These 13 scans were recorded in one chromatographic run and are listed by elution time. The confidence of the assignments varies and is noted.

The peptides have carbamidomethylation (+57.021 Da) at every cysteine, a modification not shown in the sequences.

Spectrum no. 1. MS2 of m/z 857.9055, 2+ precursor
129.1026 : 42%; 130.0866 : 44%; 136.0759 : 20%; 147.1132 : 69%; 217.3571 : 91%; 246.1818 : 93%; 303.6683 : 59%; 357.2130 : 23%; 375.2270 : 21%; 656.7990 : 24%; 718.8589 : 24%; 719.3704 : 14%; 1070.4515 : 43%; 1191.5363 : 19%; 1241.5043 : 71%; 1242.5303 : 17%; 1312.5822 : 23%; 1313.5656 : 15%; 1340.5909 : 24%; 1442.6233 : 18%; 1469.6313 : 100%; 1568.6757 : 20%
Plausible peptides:
#1 YDSTQGRFDGNVEVK | fairly high
Precursor error: +0.4 ppm; Protein's organism: Streptococcus mutans; Order not fixed by the main ion series: Y1-D2, S3-D9, G10-N11
Marked peaks: 129.1026 -> y1-H2O, 130.0866 -> y1-NH3, 136.0759 -> imm Y, 147.1132 -> y1, 246.1818 -> y2, 357.2130 -> y3-H2O, 375.2270 -> y3, 718.8589 -> y13^2+, 1070.4515 -> b9, 1241.5043 -> b11, 1340.5909 -> b12, 1469.6313 -> b13, 1568.6757 -> b14

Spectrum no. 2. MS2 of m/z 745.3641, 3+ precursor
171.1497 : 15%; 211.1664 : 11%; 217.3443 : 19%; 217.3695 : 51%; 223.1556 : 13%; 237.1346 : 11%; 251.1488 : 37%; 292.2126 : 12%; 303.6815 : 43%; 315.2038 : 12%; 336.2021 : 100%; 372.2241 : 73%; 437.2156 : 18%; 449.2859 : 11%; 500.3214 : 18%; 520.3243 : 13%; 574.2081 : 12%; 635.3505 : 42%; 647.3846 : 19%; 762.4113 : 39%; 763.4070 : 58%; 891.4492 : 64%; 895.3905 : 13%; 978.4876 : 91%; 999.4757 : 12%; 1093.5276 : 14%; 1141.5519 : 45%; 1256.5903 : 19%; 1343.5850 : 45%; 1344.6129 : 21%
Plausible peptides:
#1 VVHLADQQSDYSEDFKGPAK | high
Precursor error: +2.4 ppm; Protein's organism: Streptococcus mutans; Order not fixed by the main ion series: V1-H3, Q8-S9, P18-K20
Marked peaks: 171.1497 -> a2, 223.1556 -> internal HL-CO, 237.1346 -> internal VH, 251.1488 -> internal HL, 315.2038 -> y3, 336.2021 -> b3, 372.2241 -> y4, 437.2156 -> internal HLAD, 449.2859 -> b4, 500.3214 -> y5, 520.3243 -> b5, 635.3505 -> b6, 647.3846 -> y6, 762.4113 -> y7, 763.4070 -> b7, 891.4492 -> y8, 978.4876 -> b9, 1093.5276 -> b10, 1141.5519 -> y10, 1256.5903 -> b11

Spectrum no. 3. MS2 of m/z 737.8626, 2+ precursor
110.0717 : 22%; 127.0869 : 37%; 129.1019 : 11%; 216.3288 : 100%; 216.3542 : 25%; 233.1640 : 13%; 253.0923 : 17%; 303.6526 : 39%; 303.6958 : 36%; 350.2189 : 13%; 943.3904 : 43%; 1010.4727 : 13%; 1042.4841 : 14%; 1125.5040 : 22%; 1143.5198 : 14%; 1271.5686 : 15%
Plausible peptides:
#1 LVHDTIESFEER | low
Marked peaks: 110.0717 -> imm H, 350.2189 -> b3, 1010.4727 -> y8, 1125.5040 -> y9

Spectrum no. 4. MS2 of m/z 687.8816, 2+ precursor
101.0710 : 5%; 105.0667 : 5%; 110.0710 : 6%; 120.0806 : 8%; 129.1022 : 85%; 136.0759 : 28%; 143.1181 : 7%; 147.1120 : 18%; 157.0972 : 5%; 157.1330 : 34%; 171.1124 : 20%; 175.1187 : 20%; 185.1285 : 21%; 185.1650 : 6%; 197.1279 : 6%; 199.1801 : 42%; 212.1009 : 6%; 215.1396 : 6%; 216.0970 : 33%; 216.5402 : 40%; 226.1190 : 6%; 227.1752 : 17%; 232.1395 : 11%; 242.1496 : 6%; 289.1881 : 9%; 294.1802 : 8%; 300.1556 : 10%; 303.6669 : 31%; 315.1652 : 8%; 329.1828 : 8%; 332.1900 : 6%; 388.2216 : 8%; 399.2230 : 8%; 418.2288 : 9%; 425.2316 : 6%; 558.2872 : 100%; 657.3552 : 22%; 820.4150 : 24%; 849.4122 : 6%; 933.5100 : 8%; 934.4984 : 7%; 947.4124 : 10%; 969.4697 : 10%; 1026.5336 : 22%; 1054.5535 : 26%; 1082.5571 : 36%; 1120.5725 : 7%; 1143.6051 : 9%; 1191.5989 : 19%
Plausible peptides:
#1 IISQIYVPEQGK | high
Precursor error: -5.0 ppm; Protein's organism: Streptococcus mutans; Order not fixed by the main ion series: S3-Q4, P8-E9, Q10-G11
Marked peaks: 101.0710 -> imm Q, 129.1022 -> y1-H2O, 136.0759 -> imm Y, 147.1120 -> y1, 199.1801 -> a2, 227.1752 -> b2, 315.1652 -> y3-NH3, 329.1828 -> y6^2+, 332.1900 -> y3, 425.2316 -> b4-NH3, 558.2872 -> y5, 657.3552 -> y6, 820.4150 -> y7, 933.5100 -> y8, 1026.5336 -> b9-NH3

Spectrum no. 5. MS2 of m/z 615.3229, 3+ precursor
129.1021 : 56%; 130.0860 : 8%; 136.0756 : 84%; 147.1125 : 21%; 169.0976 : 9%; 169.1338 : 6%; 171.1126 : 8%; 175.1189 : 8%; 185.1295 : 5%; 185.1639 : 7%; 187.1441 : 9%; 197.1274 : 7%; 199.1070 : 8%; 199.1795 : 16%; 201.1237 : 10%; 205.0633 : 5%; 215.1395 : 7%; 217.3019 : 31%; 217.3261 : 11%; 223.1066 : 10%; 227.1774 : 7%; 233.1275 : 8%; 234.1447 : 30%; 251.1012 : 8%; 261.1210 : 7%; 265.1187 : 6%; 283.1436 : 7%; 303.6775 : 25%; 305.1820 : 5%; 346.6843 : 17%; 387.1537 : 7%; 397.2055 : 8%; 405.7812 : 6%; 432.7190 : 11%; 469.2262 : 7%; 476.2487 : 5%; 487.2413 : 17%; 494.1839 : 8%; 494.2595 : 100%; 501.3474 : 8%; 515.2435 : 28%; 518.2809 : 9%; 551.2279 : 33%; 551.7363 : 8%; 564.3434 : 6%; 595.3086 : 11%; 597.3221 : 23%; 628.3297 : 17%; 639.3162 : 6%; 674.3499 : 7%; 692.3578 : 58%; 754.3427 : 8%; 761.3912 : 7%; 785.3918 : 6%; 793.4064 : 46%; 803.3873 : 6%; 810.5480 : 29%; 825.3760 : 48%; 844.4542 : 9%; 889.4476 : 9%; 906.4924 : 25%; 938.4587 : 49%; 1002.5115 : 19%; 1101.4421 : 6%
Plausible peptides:
#1 FYKEADAIITPTPYSK | high
Precursor error: +3.5 ppm; Protein's organism: Streptococcus mutans; Order not fixed by the main ion series: F1-A5
Marked peaks: 129.1021 -> y1-H2O, 130.0860 -> y1-NH3, 136.0756 -> imm Y, 147.1125 -> y1, 185.1295 -> internal AI, 187.1441 -> internal IT-CO, 197.1274 -> internal IT-H2O, 199.1070 -> y3^2+, 215.1395 -> internal IT, 223.1066 -> internal YS-CO, 233.1275 -> internal PY-CO, 234.1447 -> y2, 251.1012 -> internal YS, 261.1210 -> internal PY, 283.1436 -> a2, 346.6843 -> y6^2+, 397.2055 -> y3, 476.2487 -> y4-H2O, 494.2595 -> y4, 595.3086 -> y5, 639.3162 -> b5, 674.3499 -> y6-H2O, 692.3578 -> y6, 754.3427 -> b6, 793.4064 -> y7, 825.3760 -> b7, 906.4924 -> y8, 938.4587 -> b8

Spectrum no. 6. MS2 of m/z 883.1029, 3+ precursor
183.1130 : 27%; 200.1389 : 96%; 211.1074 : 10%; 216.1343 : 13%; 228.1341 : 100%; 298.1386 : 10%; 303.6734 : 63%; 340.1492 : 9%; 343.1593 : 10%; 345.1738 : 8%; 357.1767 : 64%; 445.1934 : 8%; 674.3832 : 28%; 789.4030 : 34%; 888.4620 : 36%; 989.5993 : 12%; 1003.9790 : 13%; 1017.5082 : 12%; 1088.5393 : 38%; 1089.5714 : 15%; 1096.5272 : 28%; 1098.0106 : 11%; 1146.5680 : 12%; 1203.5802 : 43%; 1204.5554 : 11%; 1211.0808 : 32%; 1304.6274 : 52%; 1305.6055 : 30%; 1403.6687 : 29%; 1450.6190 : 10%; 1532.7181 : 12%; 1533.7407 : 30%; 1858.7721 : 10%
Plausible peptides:
#1 NLEVSVEESKEVTDAEVDEKIER | high
Precursor error: -0.1 ppm; Protein's organism: Streptococcus mutans; Order not fixed by the main ion series: N1-L2, S5-K10, E11-V12, E19-R23
Marked peaks: 200.1389 -> a2, 211.1074 -> b2-NH3, 216.1343 -> internal SK, 228.1341 -> b2, 340.1492 -> b3-NH3, 345.1738 -> internal ESK, 357.1767 -> b3, 445.1934 -> internal SVEE, 674.3832 -> y5, 789.4030 -> y6, 888.4620 -> y7, 1017.5082 -> y8, 1088.5393 -> y9, 1096.5272 -> y19^2+, 1203.5802 -> y10, 1304.6274 -> y11, 1532.7181 -> y13

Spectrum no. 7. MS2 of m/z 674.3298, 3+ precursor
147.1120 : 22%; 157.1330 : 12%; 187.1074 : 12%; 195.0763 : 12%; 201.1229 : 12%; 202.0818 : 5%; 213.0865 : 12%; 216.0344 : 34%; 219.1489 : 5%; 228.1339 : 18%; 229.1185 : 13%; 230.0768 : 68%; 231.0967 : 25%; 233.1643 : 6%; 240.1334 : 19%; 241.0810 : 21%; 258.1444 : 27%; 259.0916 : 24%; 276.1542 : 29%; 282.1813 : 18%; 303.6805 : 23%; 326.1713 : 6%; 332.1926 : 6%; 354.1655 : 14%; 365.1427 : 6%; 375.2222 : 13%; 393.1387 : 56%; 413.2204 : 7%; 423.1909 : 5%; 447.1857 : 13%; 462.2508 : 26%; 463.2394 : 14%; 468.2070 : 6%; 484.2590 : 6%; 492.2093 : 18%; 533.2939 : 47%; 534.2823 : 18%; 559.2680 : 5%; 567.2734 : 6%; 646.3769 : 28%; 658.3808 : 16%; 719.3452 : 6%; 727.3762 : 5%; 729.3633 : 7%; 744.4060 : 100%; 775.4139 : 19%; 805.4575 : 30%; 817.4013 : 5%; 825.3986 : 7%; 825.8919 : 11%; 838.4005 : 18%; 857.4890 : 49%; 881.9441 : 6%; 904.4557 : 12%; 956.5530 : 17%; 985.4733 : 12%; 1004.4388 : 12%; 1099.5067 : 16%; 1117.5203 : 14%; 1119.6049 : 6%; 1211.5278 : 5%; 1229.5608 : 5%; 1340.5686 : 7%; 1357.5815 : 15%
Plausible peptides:
#1 EELNVRDFNEEIASVEK | high
Precursor error: -3.6 ppm; Protein's organism: Streptococcus mutans; Order not fixed by the main ion series: N4-N9
Marked peaks: 147.1120 -> y1, 231.0967 -> a2, 241.0810 -> b2-H2O, 258.1444 -> y2-H2O, 259.0916 -> b2, 276.1542 -> y2, 354.1655 -> b3-H2O, 375.2222 -> y3, 462.2508 -> y4, 468.2070 -> b4-H2O, 533.2939 -> y5, 559.2680 -> b9^2+, 567.2734 -> b5-H2O, 646.3769 -> y6, 775.4139 -> y7, 825.3986 -> y14^2+, 838.4005 -> b7-H2O, 881.9441 -> y15^2+, 904.4557 -> y8, 985.4733 -> b8-H2O, 1099.5067 -> b9-H2O, 1117.5203 -> b9, 1357.5815 -> b11-H2O
Probable co-eluting peptide: DNYVIPLAMANK [z=2] - 230.0768 -> b2, 332.1926 -> y3, 393.1387 -> b3, 492.2093 -> b4, 744.4060 -> y7, 857.4890 -> y8, 956.5530 -> y9

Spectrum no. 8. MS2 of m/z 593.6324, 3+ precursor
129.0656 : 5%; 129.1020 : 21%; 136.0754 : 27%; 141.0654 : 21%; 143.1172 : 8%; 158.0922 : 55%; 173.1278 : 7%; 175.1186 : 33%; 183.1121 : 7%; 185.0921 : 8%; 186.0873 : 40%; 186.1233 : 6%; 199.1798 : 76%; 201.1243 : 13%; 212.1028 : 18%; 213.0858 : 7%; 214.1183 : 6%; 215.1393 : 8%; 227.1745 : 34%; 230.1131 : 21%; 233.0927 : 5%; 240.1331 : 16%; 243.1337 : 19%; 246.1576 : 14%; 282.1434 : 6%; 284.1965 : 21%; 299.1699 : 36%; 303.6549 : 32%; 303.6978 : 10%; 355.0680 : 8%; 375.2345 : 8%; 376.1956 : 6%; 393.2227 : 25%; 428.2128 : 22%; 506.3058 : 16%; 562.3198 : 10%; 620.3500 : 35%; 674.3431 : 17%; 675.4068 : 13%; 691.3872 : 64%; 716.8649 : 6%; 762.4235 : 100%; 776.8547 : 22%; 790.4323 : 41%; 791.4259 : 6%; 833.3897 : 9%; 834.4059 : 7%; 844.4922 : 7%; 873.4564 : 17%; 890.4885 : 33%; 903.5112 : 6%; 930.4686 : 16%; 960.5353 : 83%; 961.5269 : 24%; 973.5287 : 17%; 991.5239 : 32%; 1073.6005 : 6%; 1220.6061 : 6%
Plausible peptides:
#1 NALEMTQTQAANLFAR | high
Precursor error: -1.5 ppm; Protein's organism: Streptococcus mutans; Order not fixed by the main ion series: N1-A2, M5-Q7
Marked peaks: 158.0922 -> a2, 175.1186 -> y1, 186.0873 -> b2, 212.1028 -> internal TQ-H2O, 215.1393 -> internal LE-CO, 230.1131 -> internal TQ, 233.0927 -> internal MT, 243.1337 -> internal LE, 246.1576 -> y2, 282.1434 -> b3-NH3, 299.1699 -> b3, 376.1956 -> y3-NH3, 393.2227 -> y3, 428.2128 -> b4, 506.3058 -> y4, 620.3500 -> y5, 691.3872 -> y6, 762.4235 -> y7, 873.4564 -> y8-NH3, 890.4885 -> y8, 973.5287 -> y9-H2O, 991.5239 -> y9
Probable co-eluting peptide: LLGIDLGGTSIK [z=2] - 227.1745 -> b2, 284.1965 -> b3, 562.3198 -> y6, 675.4068 -> y7, 790.4323 -> y8, 903.5112 -> y9, 960.5353 -> y10

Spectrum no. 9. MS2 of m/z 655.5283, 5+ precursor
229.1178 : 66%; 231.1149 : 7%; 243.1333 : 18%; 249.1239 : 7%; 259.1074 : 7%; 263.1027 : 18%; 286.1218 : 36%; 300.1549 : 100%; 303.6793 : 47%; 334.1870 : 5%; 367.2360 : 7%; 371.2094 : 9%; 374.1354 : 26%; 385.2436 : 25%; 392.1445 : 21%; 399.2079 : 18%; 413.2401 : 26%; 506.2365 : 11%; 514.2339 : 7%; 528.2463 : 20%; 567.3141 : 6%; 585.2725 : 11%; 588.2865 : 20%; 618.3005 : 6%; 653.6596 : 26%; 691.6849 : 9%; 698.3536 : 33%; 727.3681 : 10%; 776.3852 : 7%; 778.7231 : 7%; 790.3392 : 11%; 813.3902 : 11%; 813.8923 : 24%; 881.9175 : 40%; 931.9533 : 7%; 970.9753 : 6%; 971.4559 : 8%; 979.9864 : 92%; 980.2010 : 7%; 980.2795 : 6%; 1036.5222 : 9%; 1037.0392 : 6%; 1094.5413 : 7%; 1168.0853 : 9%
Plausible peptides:
#1 IDAIPGMIEFDIPVHGDNRGWFKENFQK | fairly high
Precursor error: -0.8 ppm; Order not fixed by the main ion series: I1-D2, P5-G6, I8-D11, P13-V14, G16-D17, N18-W21, F22-K28
Marked peaks: 229.1178 -> b2, 243.1333 -> internal IE, 263.1027 -> internal FD, 286.1218 -> internal PGM, 300.1549 -> b3, 334.1870 -> internal PVH, 374.1354 -> internal EFD-H2O, 385.2436 -> a4, 392.1445 -> internal EFD, 399.2079 -> internal IPGM, 413.2401 -> b4, 506.2365 -> internal PVHGD, 528.2463 -> internal PGMIE, 567.3141 -> b6, 588.2865 -> y14^3+, 653.6596 -> y16^3+, 698.3536 -> b7, 727.3681 -> y11^2+, 776.3852 -> y6-NH3, 778.7231 -> b21^3+, 813.3902 -> y13^2+, 881.9175 -> y14^2+, 970.9753 -> y16-H2O^2+, 971.4559 -> y16-NH3^2+, 979.9864 -> y16^2+, 1036.5222 -> y17^2+

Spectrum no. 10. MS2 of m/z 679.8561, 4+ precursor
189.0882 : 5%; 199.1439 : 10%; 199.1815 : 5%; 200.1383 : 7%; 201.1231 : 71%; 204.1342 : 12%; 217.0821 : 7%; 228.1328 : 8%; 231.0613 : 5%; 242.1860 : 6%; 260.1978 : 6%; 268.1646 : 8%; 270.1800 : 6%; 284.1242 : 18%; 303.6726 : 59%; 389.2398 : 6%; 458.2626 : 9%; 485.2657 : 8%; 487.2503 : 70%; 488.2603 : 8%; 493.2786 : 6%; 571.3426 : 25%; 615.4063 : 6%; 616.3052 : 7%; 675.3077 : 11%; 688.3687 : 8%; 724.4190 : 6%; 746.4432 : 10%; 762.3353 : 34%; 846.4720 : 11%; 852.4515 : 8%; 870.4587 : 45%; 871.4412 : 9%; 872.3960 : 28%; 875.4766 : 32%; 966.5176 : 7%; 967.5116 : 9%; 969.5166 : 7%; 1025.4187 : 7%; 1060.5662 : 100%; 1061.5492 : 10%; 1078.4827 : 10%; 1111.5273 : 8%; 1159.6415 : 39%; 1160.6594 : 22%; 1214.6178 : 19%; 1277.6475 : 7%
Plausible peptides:
#1 DTLKIPSDVTSGIVVLSTQSGMPADGK | fairly high
Precursor error: -1.8 ppm; Protein's organism: Streptococcus mutans; Order not fixed by the main ion series: D1-T2, L3-K4, P6-D8, T10-G12, I13-L16, S17-Q19, G21-M22, P23-D25, G26-K27
Marked peaks: 189.0882 -> a2, 204.1342 -> y2, 217.0821 -> b2, 270.1800 -> internal GIV, 284.1242 -> internal PAD, 458.2626 -> b4, 485.2657 -> b9^2+, 487.2503 -> y5, 571.3426 -> b5, 675.3077 -> y7, 762.3353 -> y8, 852.4515 -> b8-H2O, 870.4587 -> b8, 872.3960 -> y9-H2O, 969.5166 -> b9, 1078.4827 -> y11, 1214.6178 -> b12
Probable co-eluting peptide: SLVGQEMLELIK [z=2] - 201.1231 -> b2, 260.1978 -> y2, 615.4063 -> y5, 746.4432 -> y6, 1060.5662 -> y9, 1159.6415 -> y10

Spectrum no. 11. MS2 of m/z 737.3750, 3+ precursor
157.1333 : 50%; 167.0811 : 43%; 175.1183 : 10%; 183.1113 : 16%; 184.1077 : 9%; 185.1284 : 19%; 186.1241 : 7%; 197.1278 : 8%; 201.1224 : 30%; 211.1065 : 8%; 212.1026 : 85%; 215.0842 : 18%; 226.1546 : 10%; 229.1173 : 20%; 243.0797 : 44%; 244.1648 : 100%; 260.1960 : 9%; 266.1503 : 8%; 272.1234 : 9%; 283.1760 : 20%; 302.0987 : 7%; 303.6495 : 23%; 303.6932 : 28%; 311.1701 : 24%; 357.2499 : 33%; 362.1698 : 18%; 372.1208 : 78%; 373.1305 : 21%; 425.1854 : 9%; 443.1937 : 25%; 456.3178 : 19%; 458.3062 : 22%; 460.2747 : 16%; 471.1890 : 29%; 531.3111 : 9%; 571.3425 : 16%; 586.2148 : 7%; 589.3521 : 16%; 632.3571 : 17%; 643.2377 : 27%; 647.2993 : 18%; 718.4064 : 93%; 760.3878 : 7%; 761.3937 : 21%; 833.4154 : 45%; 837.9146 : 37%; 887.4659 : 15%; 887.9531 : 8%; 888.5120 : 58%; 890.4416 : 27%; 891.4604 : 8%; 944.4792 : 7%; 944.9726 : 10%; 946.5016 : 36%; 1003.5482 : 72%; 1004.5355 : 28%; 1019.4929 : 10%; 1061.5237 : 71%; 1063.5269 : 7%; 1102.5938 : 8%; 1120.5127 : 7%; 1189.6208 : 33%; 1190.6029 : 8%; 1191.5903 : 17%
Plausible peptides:
#1 AILDLFAAGFATEEETAAEIK | fairly high
Precursor error: -5.5 ppm; Protein's organism: Streptococcus mutans; Order not fixed by the main ion series: A1-I2, L3-T12, A18-E19, I20-K21
Marked peaks: 157.1333 -> a2, 185.1284 -> b2, 260.1960 -> y2, 460.2747 -> y4, 531.3111 -> y5, 632.3571 -> y6, 761.3937 -> y7, 890.4416 -> y8, 1019.4929 -> y9, 1061.5237 -> y20-NH3^2+

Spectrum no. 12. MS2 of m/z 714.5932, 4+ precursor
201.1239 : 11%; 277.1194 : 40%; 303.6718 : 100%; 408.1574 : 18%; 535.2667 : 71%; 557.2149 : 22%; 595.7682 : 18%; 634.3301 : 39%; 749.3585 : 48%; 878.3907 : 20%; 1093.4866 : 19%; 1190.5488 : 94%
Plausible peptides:
#1 SIIEETMLDLMFEIPSQEDVTCVR | fairly high
Precursor error: -0.1 ppm; Protein's organism: Streptococcus mutans; Order not fixed by the main ion series: S1-I2, I3-I14, S16-Q17, T21-R24
Marked peaks: 201.1239 -> b2, 277.1194 -> internal FE, 408.1574 -> internal MFE, 535.2667 -> y4, 557.2149 -> internal PSQED, 595.7682 -> y10^2+, 634.3301 -> y5, 749.3585 -> y6, 878.3907 -> y7, 1093.4866 -> y9, 1190.5488 -> y10

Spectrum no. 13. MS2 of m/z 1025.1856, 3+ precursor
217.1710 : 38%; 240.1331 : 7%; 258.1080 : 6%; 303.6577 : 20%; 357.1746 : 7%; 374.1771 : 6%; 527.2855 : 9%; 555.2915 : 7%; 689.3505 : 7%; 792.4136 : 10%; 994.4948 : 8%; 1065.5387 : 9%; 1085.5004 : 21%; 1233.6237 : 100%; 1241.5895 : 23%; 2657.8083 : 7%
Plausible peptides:
#1 AEGVAVSDDIQVGIMIEIPAAAMLADQFAK | fairly high
Precursor error: -5.3 ppm; Protein's organism: Streptococcus mutans; Order not fixed by the main ion series: A1-G3, A5-V6, S7-Q11, V12-G13, I14-I18, P19-A20, A22-M23, L24-K30
Marked peaks: 240.1331 -> internal PAA, 258.1080 -> b3, 357.1746 -> b4, 527.2855 -> b6, 555.2915 -> internal PAAAML, 792.4136 -> y7, 994.4948 -> y9, 1065.5387 -> y10, 1085.5004 -> b11, 1233.6237 -> y12, 1241.5895 -> b13

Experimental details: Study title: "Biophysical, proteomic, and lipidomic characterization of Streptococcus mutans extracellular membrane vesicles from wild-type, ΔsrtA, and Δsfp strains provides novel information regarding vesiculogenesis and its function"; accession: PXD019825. Species: Streptococcus mutans serotype C. Experimental condition: material: cytoplasmic membrane; medium: Terleckyj defined medium; genotype: wild type. Protease: trypsin. Run on Q Exactive HF.